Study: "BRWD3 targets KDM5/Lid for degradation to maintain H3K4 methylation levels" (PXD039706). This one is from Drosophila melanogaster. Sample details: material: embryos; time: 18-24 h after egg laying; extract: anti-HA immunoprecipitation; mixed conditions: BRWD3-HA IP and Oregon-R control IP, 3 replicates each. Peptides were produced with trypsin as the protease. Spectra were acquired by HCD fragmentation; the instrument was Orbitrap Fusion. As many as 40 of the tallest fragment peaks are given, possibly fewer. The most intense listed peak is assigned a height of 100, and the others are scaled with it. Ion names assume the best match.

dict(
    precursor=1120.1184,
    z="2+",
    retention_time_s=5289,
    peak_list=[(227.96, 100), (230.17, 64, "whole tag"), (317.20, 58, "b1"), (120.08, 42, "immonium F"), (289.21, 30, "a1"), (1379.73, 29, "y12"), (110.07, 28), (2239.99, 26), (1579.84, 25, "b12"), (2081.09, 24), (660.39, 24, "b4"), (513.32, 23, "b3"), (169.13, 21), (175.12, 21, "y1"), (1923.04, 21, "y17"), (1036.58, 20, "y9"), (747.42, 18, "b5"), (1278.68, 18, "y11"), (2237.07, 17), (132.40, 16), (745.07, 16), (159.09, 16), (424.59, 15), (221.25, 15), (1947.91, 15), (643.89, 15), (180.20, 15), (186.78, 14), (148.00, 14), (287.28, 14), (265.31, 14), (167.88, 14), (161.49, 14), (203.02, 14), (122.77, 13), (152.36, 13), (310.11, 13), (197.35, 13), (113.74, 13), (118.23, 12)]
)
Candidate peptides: {"[+229.1629]-SPVFSLTNQTFQGLTTIR": 0.99}
Elemental formula: C98[13C]4H164N25[15N]O30
Backbone bonds with an ion: 9 of 17
From protein: LD17001p (rdog, Q961D3)
Neutral mass: 2238.222 Da